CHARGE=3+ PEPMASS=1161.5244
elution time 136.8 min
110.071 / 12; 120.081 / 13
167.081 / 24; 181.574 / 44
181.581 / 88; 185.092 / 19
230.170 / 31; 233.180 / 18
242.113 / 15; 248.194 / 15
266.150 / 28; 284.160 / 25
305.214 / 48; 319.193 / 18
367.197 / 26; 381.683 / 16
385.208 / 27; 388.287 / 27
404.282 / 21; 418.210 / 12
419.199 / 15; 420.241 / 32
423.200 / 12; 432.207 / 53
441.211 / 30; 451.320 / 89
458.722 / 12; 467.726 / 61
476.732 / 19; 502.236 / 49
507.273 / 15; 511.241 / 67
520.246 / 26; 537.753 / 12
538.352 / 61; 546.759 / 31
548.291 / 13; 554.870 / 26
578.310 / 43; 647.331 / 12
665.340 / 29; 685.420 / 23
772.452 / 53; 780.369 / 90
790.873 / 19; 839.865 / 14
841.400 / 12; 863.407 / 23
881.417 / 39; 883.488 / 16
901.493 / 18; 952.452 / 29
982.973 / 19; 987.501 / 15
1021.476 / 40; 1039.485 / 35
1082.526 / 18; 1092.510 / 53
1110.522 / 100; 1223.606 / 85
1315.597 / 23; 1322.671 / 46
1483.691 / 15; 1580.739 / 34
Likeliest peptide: (tmtpro)-DSASDTASAIVPSVTPS(ph)VDS(ph)DDESFSK(tmtpro) [low]; alternatively (tmtpro)-DSASDTASAIVPSVT(ph)PSVDS(ph)DDESFSK(tmtpro) [very low]; alternatively (tmtpro)-DSASDTASAIVPS(ph)VTPSVDS(ph)DDESFSK(tmtpro) [very low]
Too few site-determining ions to place the modification firmly.
Protein match: Rab11 family-interacting protein 1 (Rab11fip1, Q9D620)
Residues: 185-211
Taxon: Mus musculus
Precursor neutral mass: 3481.551 Da
Assigned peaks (first sequence): Imm-F 120.08, internal PS-H2O 167.08, internal PS 185.09, internal VPS-H2O 266.15, internal VPS 284.16, tag ion 305.21, internal PSVT 385.21, b1+ 420.24, y1+ 451.32, b2+ 507.27, y2+ 538.35, b3+ 578.31, b4-H2O+ 647.33, b4+ 665.34, y3+ 685.42, y4+ 772.45, b5+ 780.37, y12-H3PO4++ 839.87, b6-H2O+ 863.41, b6+ 881.42, y5-H2O+ 883.49, y5+ 901.49, b7+ 952.45, b8-H2O+ 1021.48, b8+ 1039.49, a9+ 1082.53, b9-H2O+ 1092.51, b9+ 1110.52, b10+ 1223.61, y9-H3PO4+ 1315.60, b11+ 1322.67

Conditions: The sample comes from Mus musculus. Sample details: material: bone marrow-derived macrophages. Proteins were digested with trypsin. These are HCD spectra acquired on Orbitrap Eclipse.